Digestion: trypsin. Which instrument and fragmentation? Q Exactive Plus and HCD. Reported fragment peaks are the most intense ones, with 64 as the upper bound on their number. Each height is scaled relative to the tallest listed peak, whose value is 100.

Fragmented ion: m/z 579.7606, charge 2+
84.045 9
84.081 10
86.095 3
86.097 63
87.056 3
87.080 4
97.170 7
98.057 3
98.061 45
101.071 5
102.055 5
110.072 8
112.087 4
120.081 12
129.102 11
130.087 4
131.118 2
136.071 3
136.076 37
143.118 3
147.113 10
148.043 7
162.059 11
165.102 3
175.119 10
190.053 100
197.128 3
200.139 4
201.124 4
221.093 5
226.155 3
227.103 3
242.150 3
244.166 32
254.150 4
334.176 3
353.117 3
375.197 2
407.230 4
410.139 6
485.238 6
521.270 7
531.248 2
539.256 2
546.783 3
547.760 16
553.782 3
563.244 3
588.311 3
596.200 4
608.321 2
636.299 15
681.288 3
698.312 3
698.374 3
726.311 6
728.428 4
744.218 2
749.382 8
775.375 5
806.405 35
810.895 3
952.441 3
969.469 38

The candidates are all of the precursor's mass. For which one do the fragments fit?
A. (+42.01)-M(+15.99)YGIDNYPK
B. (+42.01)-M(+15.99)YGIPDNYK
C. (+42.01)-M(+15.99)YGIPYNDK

A, (+42.01)-M(+15.99)YGIDNYPK.

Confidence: 99%
Peak assignments:
mz,ion
190.053,b1
86.097,immonium L/I
969.469,y8
136.076,immonium Y
806.405,y7
244.166,y2
547.760,prec-CH4SO++
636.299,y5
162.059,a1
129.102,y1-H2O
84.081,immonium K-NH3
147.113,y1
749.382,y6
521.270,y4
485.238,y8++
410.139,b3
221.093,internal YG
407.230,y3
130.087,y1-NH3
952.441,y8-NH3
226.155,y2-H2O
353.117,b2
87.056,immonium N
334.176,internal YGI
375.197,y6++